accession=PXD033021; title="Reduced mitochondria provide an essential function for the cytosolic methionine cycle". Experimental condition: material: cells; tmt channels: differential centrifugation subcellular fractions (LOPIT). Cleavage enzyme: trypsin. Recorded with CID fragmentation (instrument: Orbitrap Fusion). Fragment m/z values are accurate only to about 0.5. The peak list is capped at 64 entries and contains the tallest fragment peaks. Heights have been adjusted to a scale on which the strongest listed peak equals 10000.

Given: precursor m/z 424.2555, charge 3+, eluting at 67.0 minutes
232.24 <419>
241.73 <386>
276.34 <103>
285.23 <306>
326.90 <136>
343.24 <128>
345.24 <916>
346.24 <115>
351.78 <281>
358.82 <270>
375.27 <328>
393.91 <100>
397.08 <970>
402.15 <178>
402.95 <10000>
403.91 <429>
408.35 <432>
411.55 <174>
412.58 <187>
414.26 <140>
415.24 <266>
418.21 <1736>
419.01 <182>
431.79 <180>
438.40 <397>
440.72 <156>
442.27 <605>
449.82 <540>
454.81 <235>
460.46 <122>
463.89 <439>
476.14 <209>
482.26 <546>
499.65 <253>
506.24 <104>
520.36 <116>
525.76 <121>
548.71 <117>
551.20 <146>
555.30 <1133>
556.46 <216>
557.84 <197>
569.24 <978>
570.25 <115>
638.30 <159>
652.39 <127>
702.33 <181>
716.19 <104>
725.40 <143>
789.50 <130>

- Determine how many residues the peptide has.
  Residue count: 9.

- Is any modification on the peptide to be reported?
  Yes, report a TMT 6/10/11-plex tag on the N-terminus and oxidation on M4.

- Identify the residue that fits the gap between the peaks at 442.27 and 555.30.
  The separation is 113.03, consistent with leucine or isoleucine (L/I) at residue mass 113.08.

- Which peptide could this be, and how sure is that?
  (tmt)-LVLM(ox)SHLGR
ID confidence: 0.99
Alternative assignments: none found

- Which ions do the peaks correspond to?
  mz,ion
232.24,y2
241.73,y4^2+
285.23,y5^2+
345.24,y3
351.78,b4^2+
358.82,y6^2+
415.24,y7^2+
418.21,parent-H2O^3+
442.27,b2
454.81,b6-H2O^2+
463.89,b6^2+
482.26,y4
555.30,b3
556.46,b3 M+1
569.24,y5
570.25,y5 M+1

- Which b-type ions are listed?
  b2, b3, b4 and b6.

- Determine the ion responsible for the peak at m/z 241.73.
  m/z 241.73 is assigned as y4^2+, that is, the last 4 residues (HLGR), charge 2+.

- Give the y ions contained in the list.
  y2, y3, y4, y5, y6 and y7.

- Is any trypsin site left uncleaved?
  Count: 0.